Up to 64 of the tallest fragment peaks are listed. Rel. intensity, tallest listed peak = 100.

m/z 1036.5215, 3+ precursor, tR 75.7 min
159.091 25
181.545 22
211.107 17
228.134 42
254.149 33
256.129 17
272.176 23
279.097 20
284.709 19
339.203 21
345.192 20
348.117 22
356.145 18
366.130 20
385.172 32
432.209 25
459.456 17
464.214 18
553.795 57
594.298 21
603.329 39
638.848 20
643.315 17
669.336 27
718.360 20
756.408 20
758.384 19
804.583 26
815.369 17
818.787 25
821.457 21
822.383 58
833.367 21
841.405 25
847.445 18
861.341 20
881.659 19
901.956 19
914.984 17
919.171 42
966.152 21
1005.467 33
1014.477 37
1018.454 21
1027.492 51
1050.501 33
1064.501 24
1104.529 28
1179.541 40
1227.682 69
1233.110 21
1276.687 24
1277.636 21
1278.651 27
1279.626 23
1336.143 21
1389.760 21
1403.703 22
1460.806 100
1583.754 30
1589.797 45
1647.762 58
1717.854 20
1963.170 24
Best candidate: KGPAPELQGVEVALAPEELELDPMAM(+15.99)TQK
Posterior probability: 35%
Precursor neutral mass: 3106.543 Da
Peak identities: 594.30 -> y5, 822.38 -> y7, 1050.50 -> y9, 1179.54 -> y10, 1647.76 -> y14, 821.46 -> b8, 553.80 -> b11(2+), 603.33 -> b12(2+), 1276.69 -> b13, 638.85 -> b13(2+), 1389.76 -> b14, 1460.81 -> b15, 758.38 -> y7-CH4SO, 1583.75 -> y14-CH4SO, 815.37 -> y14-H2O(2+), 356.15 -> int PEE

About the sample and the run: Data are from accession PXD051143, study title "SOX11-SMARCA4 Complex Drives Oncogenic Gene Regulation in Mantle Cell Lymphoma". Material from Homo sapiens was analysed. Sample details: strain: JVM2; material: nuclear protein extract; genotype: BioID2-SOX11 fusion; treatment: doxycycline 0.1 ug/mL and biotin 50 uM; time: 24 h; extract: streptavidin pull-down of biotinylated proteins. Cleavage enzyme: trypsin. Measured on Orbitrap Fusion Lumos (HCD).